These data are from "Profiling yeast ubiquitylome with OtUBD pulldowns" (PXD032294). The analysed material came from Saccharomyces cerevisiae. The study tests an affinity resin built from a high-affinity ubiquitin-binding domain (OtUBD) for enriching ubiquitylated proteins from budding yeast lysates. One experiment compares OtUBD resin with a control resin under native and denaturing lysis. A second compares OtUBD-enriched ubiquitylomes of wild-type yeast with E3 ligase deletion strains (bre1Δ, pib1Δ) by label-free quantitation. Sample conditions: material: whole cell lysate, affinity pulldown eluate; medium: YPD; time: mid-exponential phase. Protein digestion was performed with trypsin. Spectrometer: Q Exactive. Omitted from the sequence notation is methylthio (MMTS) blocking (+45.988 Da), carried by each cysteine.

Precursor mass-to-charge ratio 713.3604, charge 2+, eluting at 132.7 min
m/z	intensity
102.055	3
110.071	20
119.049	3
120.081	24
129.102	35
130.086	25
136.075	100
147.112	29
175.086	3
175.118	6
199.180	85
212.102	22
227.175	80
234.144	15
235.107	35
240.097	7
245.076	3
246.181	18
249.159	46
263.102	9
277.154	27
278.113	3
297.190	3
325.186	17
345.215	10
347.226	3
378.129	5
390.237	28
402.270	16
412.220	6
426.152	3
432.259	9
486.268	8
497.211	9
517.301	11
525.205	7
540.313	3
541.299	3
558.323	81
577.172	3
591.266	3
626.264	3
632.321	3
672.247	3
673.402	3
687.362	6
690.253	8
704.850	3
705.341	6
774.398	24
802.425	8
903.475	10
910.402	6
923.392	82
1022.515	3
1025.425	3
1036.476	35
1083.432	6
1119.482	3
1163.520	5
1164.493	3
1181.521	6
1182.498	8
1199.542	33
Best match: LLYLCSEPNISK
Probability correct: 99%
Not ruled out: -
Modified residues: only the fixed ones; Formula: C63H104N14O19S2; Mass error: +1.3 ppm; Matched intensity: 73%; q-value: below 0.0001; Source protein: eIF-2-alpha kinase activator GCN1 (GCN1, P33892); Protein positions: 849-860; Species: Saccharomyces cerevisiae; Observed mass: 1424.706 Da; Residues the ladder does not order: P8-N9
Interpreted peaks:
102.055	3	imm E
110.071	20	?
119.049	3	?
120.081	24	?
129.102	35	y_1-H2O
130.086	25	y_1-NH3
136.075	100	imm Y
147.112	29	y_1
175.086	3	?
175.118	6	?
199.180	85	a_2
212.102	22	internal PN
227.175	80	b_2
234.144	15	y_2
235.107	35	?
240.097	7	?
245.076	3	?
246.181	18	?
249.159	46	internal LY-CO
263.102	9	?
277.154	27	internal LY
278.113	3	?
297.190	3	?
325.186	17	internal PNI
345.215	10	?
347.226	3	y_3
378.129	5	?
390.237	28	b_3
402.270	16	?
412.220	6	internal PNIS
426.152	3	internal YLC
432.259	9	?
486.268	8	?
497.211	9	?
517.301	11	?
525.205	7	?
540.313	3	y_5-H2O
541.299	3	y_5-NH3
558.323	81	y_5
577.172	3	?
591.266	3	y_10-H2O(2+)
626.264	3	?
632.321	3	?
672.247	3	?
673.402	3	?
687.362	6	y_6
690.253	8	?
704.850	3	prec-NH3(2+)
705.341	6	?
774.398	24	y_7
802.425	8	?
903.475	10	?
910.402	6	?
923.392	82	y_8
1022.515	3	?
1025.425	3	?
1036.476	35	y_9
1083.432	6	?
1119.482	3	?
1163.520	5	?
1164.493	3	?
1181.521	6	y_10-H2O
1182.498	8	?
1199.542	33	y_10